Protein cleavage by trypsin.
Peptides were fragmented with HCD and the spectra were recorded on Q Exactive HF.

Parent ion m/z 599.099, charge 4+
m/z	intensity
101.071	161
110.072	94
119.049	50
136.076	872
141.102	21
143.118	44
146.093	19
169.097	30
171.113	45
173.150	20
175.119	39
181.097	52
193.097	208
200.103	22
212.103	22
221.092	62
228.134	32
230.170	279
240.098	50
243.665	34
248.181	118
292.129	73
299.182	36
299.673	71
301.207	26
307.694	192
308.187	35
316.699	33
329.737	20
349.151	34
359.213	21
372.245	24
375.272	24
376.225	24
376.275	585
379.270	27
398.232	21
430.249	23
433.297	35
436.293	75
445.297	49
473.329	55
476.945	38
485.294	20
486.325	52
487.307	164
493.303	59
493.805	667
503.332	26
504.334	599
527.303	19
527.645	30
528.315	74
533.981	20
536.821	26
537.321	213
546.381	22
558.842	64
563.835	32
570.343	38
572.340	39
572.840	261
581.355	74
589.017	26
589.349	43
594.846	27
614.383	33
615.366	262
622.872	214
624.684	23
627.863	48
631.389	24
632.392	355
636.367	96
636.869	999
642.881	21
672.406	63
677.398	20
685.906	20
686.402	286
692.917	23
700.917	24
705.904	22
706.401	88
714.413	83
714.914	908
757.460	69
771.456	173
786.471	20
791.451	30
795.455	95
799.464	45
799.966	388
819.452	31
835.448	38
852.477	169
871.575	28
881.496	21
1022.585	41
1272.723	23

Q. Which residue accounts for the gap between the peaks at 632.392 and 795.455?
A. Measured gap 163.063 versus residue mass 163.063: a match to tyrosine (Y).

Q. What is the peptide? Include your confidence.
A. (tmt)-AK(tmt)VNN(deam)SAQVGLGYQQK(tmt), 0.98

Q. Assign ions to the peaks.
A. Q immonium = 101.07, Y immonium = 136.08, internal-GL-CO = 143.12, internal-GL = 171.11, internal-GY-CO = 193.10, internal-AQ = 200.10, internal-GY = 221.09, internal-QV = 228.13, whole tag = 230.17, internal-YQ = 292.13, b1 = 301.21, y3-NH3 2+ = 308.19, y3 2+ = 316.70, b2 2+ = 329.74, internal-GYQ = 349.15, y1 = 376.28, b3 2+ = 379.27, y4 2+ = 398.23, b4 2+ = 436.29, b5-NH3 2+ = 485.29, y2-H2O = 486.33, y2-NH3 = 487.31, b5 2+ = 493.81, y2 = 504.33, b6-H2O 2+ = 528.32, b6 2+ = 537.32, b7-H2O 2+ = 563.84, b7 2+ = 572.84, p-NH3 4+ = 594.85, y3-H2O = 614.38, y3-NH3 = 615.37, b8-H2O 2+ = 627.86, y3 = 632.39, b8 2+ = 636.87, b9-H2O 2+ = 677.40, b9 2+ = 686.40, b10-H2O 2+ = 705.90, b10-NH3 2+ = 706.40, b10 2+ = 714.91, b11 2+ = 771.46, b12-NH3 2+ = 791.45, y4 = 795.46, b12 2+ = 799.97, y5-NH3 = 835.45, y5 = 852.48, b4 = 871.58, b13 2+ = 881.50, y7 = 1022.59, b8 = 1272.72

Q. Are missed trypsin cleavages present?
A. After K2; 1 in total.

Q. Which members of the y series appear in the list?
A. y1, y2, y3, y4, y5 and y7.

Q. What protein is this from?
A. Voltage-dependent anion-selective channel (D9IG67), residues 234 to 249.